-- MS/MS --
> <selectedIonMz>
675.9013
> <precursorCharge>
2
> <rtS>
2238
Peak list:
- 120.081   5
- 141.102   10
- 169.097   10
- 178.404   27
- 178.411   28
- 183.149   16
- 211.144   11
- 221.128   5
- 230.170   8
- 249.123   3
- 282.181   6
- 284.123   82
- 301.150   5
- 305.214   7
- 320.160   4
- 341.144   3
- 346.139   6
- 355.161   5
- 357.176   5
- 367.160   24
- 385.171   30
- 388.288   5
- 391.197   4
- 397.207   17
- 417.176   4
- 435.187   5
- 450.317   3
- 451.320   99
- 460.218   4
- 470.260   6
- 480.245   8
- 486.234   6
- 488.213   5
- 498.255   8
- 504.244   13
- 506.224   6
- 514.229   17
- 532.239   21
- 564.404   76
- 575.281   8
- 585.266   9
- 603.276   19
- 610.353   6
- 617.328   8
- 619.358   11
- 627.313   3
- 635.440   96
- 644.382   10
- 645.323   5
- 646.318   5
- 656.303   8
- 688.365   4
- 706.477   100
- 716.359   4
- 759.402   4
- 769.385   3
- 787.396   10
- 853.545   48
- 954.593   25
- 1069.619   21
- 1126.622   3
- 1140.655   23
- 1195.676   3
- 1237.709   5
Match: IPADTFAALK[TMTpro]
Confidence: almost certain
Lower-ranked matches: nothing close
Calculated mass: 1349.7879 Da; Share of listed intensity explained: 79%; Bonds covered: 9 of 9; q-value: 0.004; Protein match: Ras GTPase-activating-like protein IQGAP1 (IQGAP1, P46940); Species: Homo sapiens; Order not fixed by the main ion series: none
Fragment annotation: 120.08 is Imm-F | 141.10 is internal-PA-CO | 169.10 is internal-PA | 183.15 is a2 | 211.14 is b2 | 221.13 is internal-TF-CO | 249.12 is internal-TF | 282.18 is b3 | 284.12 is internal-PAD | 305.21 is cleaved tag | 320.16 is internal-TFA | 385.17 is internal-PADT | 391.20 is internal-TFAA | 397.21 is b4 | 435.19 is internal-ADTF | 451.32 is y1 | 470.26 is a5 | 480.25 is b5-H2O | 498.26 is b5 | 532.24 is internal-PADTF | 564.40 is y2 | 603.28 is internal-PADTFA | 610.35 is y9-H2O²⁺ | 617.33 is a6 | 619.36 is y9²⁺ | 627.31 is b6-H2O | 635.44 is y3 | 645.32 is b6 | 688.37 is a7 | 706.48 is y4 | 716.36 is b7 | 759.40 is a8 | 769.39 is b8-H2O | 787.40 is b8 | 853.55 is y5 | 954.59 is y6 | 1069.62 is y7 | 1140.66 is y8 | 1237.71 is y9

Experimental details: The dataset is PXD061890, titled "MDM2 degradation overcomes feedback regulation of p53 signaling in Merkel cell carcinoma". Biological source: Homo sapiens. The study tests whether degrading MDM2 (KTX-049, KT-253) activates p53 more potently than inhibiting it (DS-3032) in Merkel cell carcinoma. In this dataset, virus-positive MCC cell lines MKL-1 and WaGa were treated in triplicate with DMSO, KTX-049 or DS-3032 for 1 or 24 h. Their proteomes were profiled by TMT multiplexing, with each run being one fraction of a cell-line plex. Proteins were cut into peptides with trypsin. Run on Orbitrap Fusion Lumos, fragmented with HCD.